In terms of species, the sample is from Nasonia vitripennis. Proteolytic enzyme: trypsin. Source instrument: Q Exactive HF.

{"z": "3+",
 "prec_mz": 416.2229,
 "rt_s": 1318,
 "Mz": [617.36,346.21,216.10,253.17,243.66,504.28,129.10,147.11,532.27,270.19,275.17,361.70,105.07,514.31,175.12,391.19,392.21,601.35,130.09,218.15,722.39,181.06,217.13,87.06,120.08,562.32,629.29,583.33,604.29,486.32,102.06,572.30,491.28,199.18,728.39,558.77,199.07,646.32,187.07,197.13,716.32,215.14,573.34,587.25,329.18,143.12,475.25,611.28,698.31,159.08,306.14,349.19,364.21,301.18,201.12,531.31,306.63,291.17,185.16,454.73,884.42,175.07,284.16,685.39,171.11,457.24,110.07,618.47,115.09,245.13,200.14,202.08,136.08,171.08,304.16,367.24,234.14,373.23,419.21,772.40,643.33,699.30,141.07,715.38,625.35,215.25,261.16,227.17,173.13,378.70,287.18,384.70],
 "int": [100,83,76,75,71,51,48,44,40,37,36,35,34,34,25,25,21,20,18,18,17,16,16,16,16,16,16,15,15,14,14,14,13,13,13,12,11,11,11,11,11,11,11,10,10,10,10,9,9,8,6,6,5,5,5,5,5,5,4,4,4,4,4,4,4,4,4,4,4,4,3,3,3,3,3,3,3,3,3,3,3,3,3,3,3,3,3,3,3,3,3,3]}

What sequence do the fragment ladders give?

The precursor m/z of 416.2229 at charge 3+ translates to a neutral mass of 1245.647 Da.

Start at 19.018 (water plus a proton) and follow the y series from the C-terminus:
y1 147.11: +128.09 = K
y2 218.15: +71.04 = A
y3 275.17: +57.02 = G
y4 346.21: +71.04 = A
y5 475.25: +129.04 = E
y6 532.27: +57.02 = G
y7 646.32: +114.05 = N
From: last y ion; to: whole peptide (MH+); difference: 600.33 = a gap, left open

Series: b; read from: N-terminus; start: a proton (1.007):
b2 270.19: +269.18 = perhaps L/I + R (order unknown)
b3 367.24: +97.05 = P
b4 514.31: +147.07 = F
b5 601.35: +87.04 = S
b6 715.38: +114.03 = N
b7 772.40: +57.02 = G

So far the sequence reads (269.18 Da)PFSNGEAGAK, with masses in place of the unread parts.

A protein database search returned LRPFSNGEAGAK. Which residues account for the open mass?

Gap 269.18 -> LR (269.185)
Whole peptide: calculated 1245.647 Da, measured 1245.647.

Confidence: 99%
Assigned peaks:
imm N: 87.06
imm E: 102.06
imm F: 120.08
y1-H2O+: 129.10
y1-NH3+: 130.09
y1+: 147.11
b3-H2O++: 175.12
y2-H2O+: 200.14
y2-NH3+: 201.12
y2+: 218.15
b2-NH3+: 253.17
b2+: 270.19
y3+: 275.17
b5++: 301.18
y4-NH3+: 329.18
y4+: 346.21
b6-H2O++: 349.19
b3+: 367.24
y5-H2O+: 457.24
y5+: 475.25
a4+: 486.32
b4+: 514.31
y6+: 532.27
y11-NH3++: 558.77
b5-H2O+: 583.33
b5+: 601.35
y7-NH3+: 629.29
y7+: 646.32
b6+: 715.38
y8-NH3+: 716.32
b7+: 772.40
b8-NH3+: 884.42